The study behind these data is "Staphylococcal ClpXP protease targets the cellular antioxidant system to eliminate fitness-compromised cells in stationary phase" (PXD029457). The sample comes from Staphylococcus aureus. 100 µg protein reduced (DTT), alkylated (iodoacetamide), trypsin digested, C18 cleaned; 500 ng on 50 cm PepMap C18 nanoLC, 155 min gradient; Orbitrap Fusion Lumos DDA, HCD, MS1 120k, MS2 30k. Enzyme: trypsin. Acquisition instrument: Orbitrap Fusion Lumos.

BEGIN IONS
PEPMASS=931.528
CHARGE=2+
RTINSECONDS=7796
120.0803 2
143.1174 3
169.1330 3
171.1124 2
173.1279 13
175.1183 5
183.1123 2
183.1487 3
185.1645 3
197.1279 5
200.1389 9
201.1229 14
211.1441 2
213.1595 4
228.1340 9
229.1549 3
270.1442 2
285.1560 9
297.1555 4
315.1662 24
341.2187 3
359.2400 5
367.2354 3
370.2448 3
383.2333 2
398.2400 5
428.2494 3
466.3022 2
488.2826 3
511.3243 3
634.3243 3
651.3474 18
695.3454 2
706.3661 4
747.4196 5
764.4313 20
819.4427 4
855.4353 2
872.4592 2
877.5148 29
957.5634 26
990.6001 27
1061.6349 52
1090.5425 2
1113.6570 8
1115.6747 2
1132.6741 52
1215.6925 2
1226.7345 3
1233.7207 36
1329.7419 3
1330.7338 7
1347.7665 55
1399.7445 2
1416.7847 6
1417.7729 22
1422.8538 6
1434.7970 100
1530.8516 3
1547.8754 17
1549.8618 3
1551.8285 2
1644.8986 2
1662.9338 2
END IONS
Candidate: SLNLSNTAALLIYEALR
Assignment confidence: 99%
Next best: none
Modified residues: none; Chemical formula: C83H140N22O26; Calculated mass: 1861.0309 Da; Backbone bonds with an ion: 14 of 16; Species: Staphylococcus aureus; Order taken from the database: S1-L2, A15-L16
Peak assignments:
- a2, 173.13
- y1, 175.12
- b2-H2O, 183.11
- int(LN-CO), 200.14
- b2, 201.12
- int(LN), 228.13
- b3-H2O, 297.16
- b3, 315.17
- int(LNL), 341.22
- y3, 359.24
- b4, 428.25
- y4, 488.28
- y5-NH3, 634.32
- y5, 651.35
- y6, 764.43
- y7, 877.51
- y8, 990.60
- y9, 1061.63
- y10, 1132.67
- y11, 1233.72
- y12-H2O, 1329.74
- y12-NH3, 1330.73
- y12, 1347.77
- y13-H2O, 1416.78
- y13-NH3, 1417.77
- y13, 1434.80
- y14-NH3, 1530.85
- y14, 1547.88
- y15-NH3, 1644.90